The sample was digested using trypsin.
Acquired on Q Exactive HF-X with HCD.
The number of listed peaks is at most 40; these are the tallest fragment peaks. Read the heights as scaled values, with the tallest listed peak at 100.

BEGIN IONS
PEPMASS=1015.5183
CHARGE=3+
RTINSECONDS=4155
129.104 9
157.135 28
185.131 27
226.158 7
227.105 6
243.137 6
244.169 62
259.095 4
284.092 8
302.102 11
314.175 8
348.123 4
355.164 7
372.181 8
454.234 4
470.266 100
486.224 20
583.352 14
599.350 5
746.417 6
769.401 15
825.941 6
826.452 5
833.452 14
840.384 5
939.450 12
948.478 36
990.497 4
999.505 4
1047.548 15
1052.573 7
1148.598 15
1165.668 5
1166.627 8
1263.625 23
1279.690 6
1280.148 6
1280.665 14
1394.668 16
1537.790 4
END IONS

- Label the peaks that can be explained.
  y2+ at 244.169; y4+ at 470.266; y5+ at 583.352; y6+ at 746.417; y7+ at 833.452; y8+ at 948.478; y9+ at 1047.548; y10+ at 1148.598; y11+ at 1263.625; y12+ at 1394.668; b2+ at 185.131; b3+ at 314.175; b5+ at 486.224; b8+ at 840.384; b9+ at 939.450; b11+ at 1166.627; b14+ at 1537.790; b14++ at 769.401; b15++ at 825.941; b18++ at 999.505; y1-H2O+ at 129.104; y2-H2O+ at 226.158; b18-H2O++ at 990.497; a2+ at 157.135; internal PE at 227.105; internal LE at 243.137; internal EE at 259.095; internal EGD-H2O at 284.092; internal EGD at 302.102; internal PEQ at 355.164; internal IEE at 372.181; internal PEQV at 454.234

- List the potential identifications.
  ALEGDPEQVKVIEELMDTVDSYIPEPK
Match probability: 99%

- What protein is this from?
  Elongation factor Tu (tuf, A0AB35FZS1, Leuconostoc gelidum), residues 178 to 204; number of other genes with the same peptide: 1.

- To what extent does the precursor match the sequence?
  Taking 1015.5055 as the calculated m/z, the error equals +12.6 ppm.

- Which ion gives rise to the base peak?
  Peak m/z 470.266 -> y4+: the last 4 residues (PEPK), charge 1+.

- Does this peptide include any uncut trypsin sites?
  The sequence shows 1: after K10.